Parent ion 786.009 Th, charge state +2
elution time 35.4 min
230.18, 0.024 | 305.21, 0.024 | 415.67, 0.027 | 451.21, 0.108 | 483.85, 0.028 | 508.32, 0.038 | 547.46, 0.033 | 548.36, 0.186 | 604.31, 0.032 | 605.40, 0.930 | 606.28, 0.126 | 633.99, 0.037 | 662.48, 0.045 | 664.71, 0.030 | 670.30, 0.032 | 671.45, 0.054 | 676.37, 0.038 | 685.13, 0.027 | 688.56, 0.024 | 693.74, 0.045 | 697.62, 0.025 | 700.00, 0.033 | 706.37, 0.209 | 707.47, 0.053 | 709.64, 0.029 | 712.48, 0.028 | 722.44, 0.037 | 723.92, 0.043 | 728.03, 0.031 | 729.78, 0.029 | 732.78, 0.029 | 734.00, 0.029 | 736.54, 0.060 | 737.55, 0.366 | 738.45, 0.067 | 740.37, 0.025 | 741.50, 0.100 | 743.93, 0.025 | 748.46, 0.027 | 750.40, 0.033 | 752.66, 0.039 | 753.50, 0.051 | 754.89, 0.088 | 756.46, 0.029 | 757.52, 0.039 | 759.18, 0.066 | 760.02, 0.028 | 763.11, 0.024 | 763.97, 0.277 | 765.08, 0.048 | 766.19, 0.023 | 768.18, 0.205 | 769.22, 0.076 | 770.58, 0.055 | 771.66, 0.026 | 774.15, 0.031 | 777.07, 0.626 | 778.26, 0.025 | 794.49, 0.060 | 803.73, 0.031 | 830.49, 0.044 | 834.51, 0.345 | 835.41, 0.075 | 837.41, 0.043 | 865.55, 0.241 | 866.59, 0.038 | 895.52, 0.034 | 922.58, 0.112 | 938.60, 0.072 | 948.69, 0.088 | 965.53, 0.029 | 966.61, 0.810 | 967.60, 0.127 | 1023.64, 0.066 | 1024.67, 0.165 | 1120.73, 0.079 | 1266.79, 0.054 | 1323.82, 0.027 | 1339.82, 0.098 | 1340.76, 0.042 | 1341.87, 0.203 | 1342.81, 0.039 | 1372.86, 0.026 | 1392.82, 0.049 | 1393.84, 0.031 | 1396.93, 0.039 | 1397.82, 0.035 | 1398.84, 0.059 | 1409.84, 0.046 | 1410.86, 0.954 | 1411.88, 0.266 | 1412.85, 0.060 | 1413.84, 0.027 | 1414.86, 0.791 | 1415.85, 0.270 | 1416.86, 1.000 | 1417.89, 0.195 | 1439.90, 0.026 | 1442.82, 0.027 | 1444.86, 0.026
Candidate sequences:
* [TMTpro]-K[TMTpro]GATPGK[TMTpro], very high, 99%
Modified residues: a TMTpro tag on the N-terminus, a TMTpro tag on K1 and a TMTpro tag on K7
Monoisotopic mass: 1570.0024 Da
Share of listed intensity explained: 38%
Bond coverage: 6 of 6
Measured neutral mass: 1570.003 Da
Fragment annotation:
- y1, 451.21
- y2, 508.32
- y3, 605.40
- y3+i, 606.28
- y4, 706.37
- y4+i, 707.47
- b1, 737.55
- b1+i, 738.45
- precursor-18^2, 777.07
- b2, 794.49
- y6, 834.51
- y6+i, 835.41
- b3, 865.55
- b3+i, 866.59
- a4, 938.60
- b4-18, 948.69
- b4, 966.61
- b4+i, 967.60
- b6, 1120.73

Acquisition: The sample derives from Homo sapiens. Experimental condition: strain: neuroblastoma cell line expressing inducible ALK-BirA*; material: cells; extract: streptavidin pull-down of biotinylated proteins. Proteolysis: trypsin. Run on Orbitrap Fusion Lumos, fragmented with CID. Fragments were measured at unit resolution, so match them within 0.5 m/z.